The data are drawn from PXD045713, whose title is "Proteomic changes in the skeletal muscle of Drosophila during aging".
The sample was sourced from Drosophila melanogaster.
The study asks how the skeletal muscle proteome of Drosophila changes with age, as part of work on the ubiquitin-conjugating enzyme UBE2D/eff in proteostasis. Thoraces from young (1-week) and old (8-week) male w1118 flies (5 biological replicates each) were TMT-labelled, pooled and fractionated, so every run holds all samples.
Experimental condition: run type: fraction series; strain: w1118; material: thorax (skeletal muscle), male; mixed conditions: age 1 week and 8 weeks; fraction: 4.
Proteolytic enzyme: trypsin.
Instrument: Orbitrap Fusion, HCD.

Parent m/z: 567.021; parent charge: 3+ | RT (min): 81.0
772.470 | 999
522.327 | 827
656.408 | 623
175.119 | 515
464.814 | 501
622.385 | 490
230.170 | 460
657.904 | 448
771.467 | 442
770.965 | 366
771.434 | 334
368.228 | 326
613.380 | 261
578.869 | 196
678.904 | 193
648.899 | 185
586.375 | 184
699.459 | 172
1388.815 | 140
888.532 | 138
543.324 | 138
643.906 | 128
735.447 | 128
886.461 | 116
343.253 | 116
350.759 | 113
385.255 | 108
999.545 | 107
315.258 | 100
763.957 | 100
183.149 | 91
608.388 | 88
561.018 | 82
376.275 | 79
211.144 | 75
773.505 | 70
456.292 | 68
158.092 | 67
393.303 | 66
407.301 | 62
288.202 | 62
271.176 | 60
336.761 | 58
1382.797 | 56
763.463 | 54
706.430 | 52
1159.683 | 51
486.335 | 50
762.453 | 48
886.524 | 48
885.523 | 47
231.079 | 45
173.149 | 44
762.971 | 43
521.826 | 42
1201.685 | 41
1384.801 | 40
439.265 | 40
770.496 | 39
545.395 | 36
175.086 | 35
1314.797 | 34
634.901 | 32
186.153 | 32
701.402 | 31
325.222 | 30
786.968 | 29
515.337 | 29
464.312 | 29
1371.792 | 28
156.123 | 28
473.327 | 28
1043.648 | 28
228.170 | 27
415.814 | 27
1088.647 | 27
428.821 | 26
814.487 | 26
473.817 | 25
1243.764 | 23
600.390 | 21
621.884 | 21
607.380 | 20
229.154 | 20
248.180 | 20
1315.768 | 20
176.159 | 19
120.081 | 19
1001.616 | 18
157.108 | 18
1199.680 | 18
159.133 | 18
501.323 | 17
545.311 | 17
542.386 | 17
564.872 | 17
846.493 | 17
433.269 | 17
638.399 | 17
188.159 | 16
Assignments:
- 157.108: y1-H2O
- 158.092: y1-NH3
- 175.119: y1
- 183.149: internal PL-CO
- 211.144: internal PL
- 230.170: whole tag
- 271.176: y2-NH3
- 288.202: y2
- 315.258: a1
- 343.253: b1
- 350.759: b2 2+
- 368.228: y3-NH3
- 385.255: y3
- 407.301: b3 2+
- 439.265: y4-NH3
- 456.292: y4
- 464.814: b4 2+
- 522.327: b5 2+
- 543.324: y5
- 561.018: precursor-H2O 3+
- 578.869: b6 2+
- 586.375: internal K[TMT6plex]LD
- 613.380: b7-H2O 2+
- 622.385: b7 2+
- 638.399: y6-H2O
- 648.899: b8-H2O 2+
- 656.408: y6
- 657.904: b8 2+
- 678.904: y10 2+
- 701.402: internal K[TMT6plex]LDD
- 706.430: b9 2+
- 762.971: b10 2+
- 771.434: y7
- 886.461: y8
- 999.545: y9
- 1043.648: b5
- 1243.764: b7
- 1314.797: b8
Putative IDs:
1. [TMT6plex]-IK[TMT6plex]LDDLSAPLR, very high
Modifications: a TMT 6/10/11-plex tag on the N-terminus and a TMT 6/10/11-plex tag on K2 | Formula: C71[13C]8H137N17[15N]2O21 | Calculated monoisotopic mass: 1698.0446 Da | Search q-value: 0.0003 | Order not shown by the fragments: none